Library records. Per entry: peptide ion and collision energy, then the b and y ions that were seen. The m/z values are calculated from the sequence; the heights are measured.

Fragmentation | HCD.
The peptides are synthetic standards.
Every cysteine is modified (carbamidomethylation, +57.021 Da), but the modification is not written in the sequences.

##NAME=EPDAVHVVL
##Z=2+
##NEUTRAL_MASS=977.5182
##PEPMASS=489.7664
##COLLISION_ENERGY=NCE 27
132.10	999 [y_1]
231.17	265 [y_2]
374.68	20 [b_7^2+]
425.25	82 [y_8^2+]
467.30	245 [y_4]
566.37	224 [y_5]
637.40	122 [y_6]
649.29	82 [b_6]
748.36	82 [b_7]
752.43	326 [y_7]
END

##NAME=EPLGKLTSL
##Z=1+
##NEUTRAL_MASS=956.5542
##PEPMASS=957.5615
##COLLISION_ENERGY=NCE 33
219.13	75 [y_2]
227.10	200 [b_2]
320.18	75 [y_3]
340.19	150 [b_3]
397.21	225 [b_4]
433.27	50 [y_4]
525.30	450 [b_5]
561.36	400 [y_5]
618.38	624 [y_6]
638.39	999 [b_6]
731.47	100 [y_7]
739.43	375 [b_7]
826.47	250 [b_8]
828.52	225 [y_8]
END

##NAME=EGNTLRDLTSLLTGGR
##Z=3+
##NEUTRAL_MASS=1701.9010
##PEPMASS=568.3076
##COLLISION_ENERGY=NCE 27
175.12	30 [y_1]
187.07	20 [b_2]
232.14	20 [y_2]
252.15	60 [y_5^2+]
289.16	300 [y_3]
301.11	10 [b_3]
308.69	10 [y_6^2+]
352.21	20 [y_7^2+]
390.21	999 [y_4]
402.73	30 [y_8^2+]
450.23	20 [b_8^2+]
500.76	40 [b_9^2+]
503.29	919 [y_5]
544.27	70 [b_10^2+]
594.84	50 [y_11^2+]
600.81	50 [b_11^2+]
616.38	220 [y_6]
651.38	90 [y_12^2+]
657.36	30 [b_12^2+]
671.35	20 [b_6]
701.90	90 [y_13^2+]
703.41	350 [y_7]
707.88	30 [b_13^2+]
758.93	70 [y_14^2+]
786.37	40 [b_7]
787.44	50 [y_15^2+]
804.46	120 [y_8]
899.46	70 [b_8]
1000.51	60 [b_9]
1087.54	120 [b_10]
1200.62	100 [b_11]
END

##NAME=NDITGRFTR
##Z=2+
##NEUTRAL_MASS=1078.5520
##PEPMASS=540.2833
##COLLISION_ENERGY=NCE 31
175.12	150 [y_1]
230.08	210 [b_2]
276.17	20 [y_2]
318.68	20 [y_5^2+]
343.16	80 [b_3]
369.21	30 [y_6^2+]
423.24	30 [y_3]
425.75	999 [y_7^2+]
444.21	20 [b_4]
483.26	40 [y_8^2+]
636.36	20 [y_5]
657.33	30 [b_6]
737.41	40 [y_6]
804.40	20 [b_7]
905.45	70 [b_8]
END

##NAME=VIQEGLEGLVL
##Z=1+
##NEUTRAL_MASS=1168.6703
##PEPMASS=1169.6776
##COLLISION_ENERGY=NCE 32
213.16	190 [b_2]
341.22	470 [b_3]
470.26	470 [b_4]
527.28	739 [b_5]
640.37	500 [b_6]
769.41	290 [b_7]
826.43	999 [b_8]
939.51	420 [b_9]
1038.58	80 [b_10]
END

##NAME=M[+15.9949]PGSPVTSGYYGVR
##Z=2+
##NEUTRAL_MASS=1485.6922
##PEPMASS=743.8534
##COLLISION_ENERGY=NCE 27
175.12	40 [y_1]
245.10	200 [b_2]
302.12	50 [b_3]
331.21	40 [y_3]
389.15	330 [b_4]
494.27	40 [y_4]
549.78	190 [y_10^2+]
585.27	50 [b_6]
593.30	30 [y_11^2+]
657.34	20 [y_5]
670.34	150 [y_13^2+]
686.32	10 [b_7]
714.36	120 [y_6]
801.39	190 [y_7]
902.44	350 [y_8]
1001.51	60 [y_9]
1098.56	999 [y_10]
1185.59	160 [y_11]
1242.61	200 [y_12]
1339.66	70 [y_13]
END

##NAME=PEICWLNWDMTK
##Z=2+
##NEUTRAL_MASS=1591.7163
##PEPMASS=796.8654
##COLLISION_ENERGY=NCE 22
147.11	136 [y_1]
227.10	999 [b_2]
248.16	182 [y_2]
340.19	545 [b_3]
379.20	227 [y_3]
494.23	227 [y_4]
500.22	363 [b_4]
680.31	227 [y_5]
683.82	227 [y_10^2+]
686.30	272 [b_5]
794.35	681 [y_6]
799.38	363 [b_6]
907.43	500 [y_7]
913.42	91 [b_7]
1093.51	545 [y_8]
1099.50	91 [b_8]
1214.53	272 [b_9]
1253.54	863 [y_9]
1366.63	726 [y_10]
1495.67	45 [y_11]
END

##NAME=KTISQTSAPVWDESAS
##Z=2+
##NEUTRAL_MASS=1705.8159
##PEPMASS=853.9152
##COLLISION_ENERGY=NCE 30
106.05	30 [y_1]
177.09	90 [y_2]
230.15	70 [b_2]
264.12	80 [y_3]
343.23	80 [b_3]
393.16	30 [y_4]
457.75	70 [b_9^2+]
507.28	40 [b_10^2+]
508.19	50 [y_5]
558.32	120 [b_5]
600.32	100 [b_11^2+]
657.84	150 [b_12^2+]
659.37	140 [b_6]
694.27	70 [y_6]
722.36	60 [b_13^2+]
746.40	130 [b_7]
765.88	50 [b_14^2+]
817.44	899 [b_8]
890.39	230 [y_8]
914.49	50 [b_9]
1013.56	999 [b_10]
1199.64	240 [b_11]
1314.67	120 [b_12]
1443.71	50 [b_13]
END

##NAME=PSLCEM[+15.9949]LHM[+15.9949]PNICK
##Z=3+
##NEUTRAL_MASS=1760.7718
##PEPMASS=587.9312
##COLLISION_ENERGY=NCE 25
185.09	30 [b_2]
307.14	20 [y_2]
458.21	10 [b_4]
492.72	30 [b_8^2+]
566.24	30 [b_9^2+]
588.27	999 [y_9^2+]
631.32	40 [y_5]
652.79	10 [y_10^2+]
671.78	10 [b_11^2+]
728.33	20 [b_12^2+]
732.81	50 [y_11^2+]
778.36	20 [y_6]
789.35	80 [y_12^2+]
832.87	110 [y_13^2+]
END

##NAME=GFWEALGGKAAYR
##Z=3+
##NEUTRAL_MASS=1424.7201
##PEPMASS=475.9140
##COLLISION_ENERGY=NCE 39
175.12	250 [y_1]
205.10	100 [b_2]
304.68	40 [y_5^2+]
333.19	70 [y_6^2+]
338.18	90 [y_2]
361.70	370 [y_7^2+]
391.18	20 [b_3]
409.22	210 [y_3]
418.24	340 [y_8^2+]
453.76	250 [y_9^2+]
480.26	599 [y_4]
518.28	180 [y_10^2+]
608.35	80 [y_5]
611.32	50 [y_11^2+]
665.37	210 [y_6]
722.39	999 [y_7]
835.48	300 [y_8]
906.52	390 [y_9]
1035.56	120 [y_10]
END

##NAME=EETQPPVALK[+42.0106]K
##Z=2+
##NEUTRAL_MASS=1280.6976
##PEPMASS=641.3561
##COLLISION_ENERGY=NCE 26
147.11	30 [y_1]
259.09	80 [b_2]
317.22	30 [y_2]
349.23	20 [y_6^2+]
360.14	20 [b_3]
397.76	190 [y_7^2+]
430.30	20 [y_3]
488.20	50 [b_4]
501.34	50 [y_4]
512.31	10 [y_9^2+]
697.46	100 [y_6]
794.51	999 [y_7]
922.57	20 [y_8]
1023.62	50 [y_9]
END

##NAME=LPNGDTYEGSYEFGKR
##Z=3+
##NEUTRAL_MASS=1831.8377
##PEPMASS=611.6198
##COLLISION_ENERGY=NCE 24
211.14	107 [b_2]
254.16	36 [y_4^2+]
360.24	71 [y_3]
400.21	36 [y_6^2+]
443.72	36 [y_7^2+]
472.24	214 [y_8^2+]
497.24	36 [b_5]
507.30	178 [y_4]
636.35	178 [y_5]
668.81	107 [y_11^2+]
726.33	71 [y_12^2+]
754.84	285 [y_13^2+]
799.41	107 [y_6]
811.86	999 [y_14^2+]
860.38	785 [y_15^2+]
943.46	143 [y_8]
947.41	36 [b_9]
1034.44	36 [b_10]
END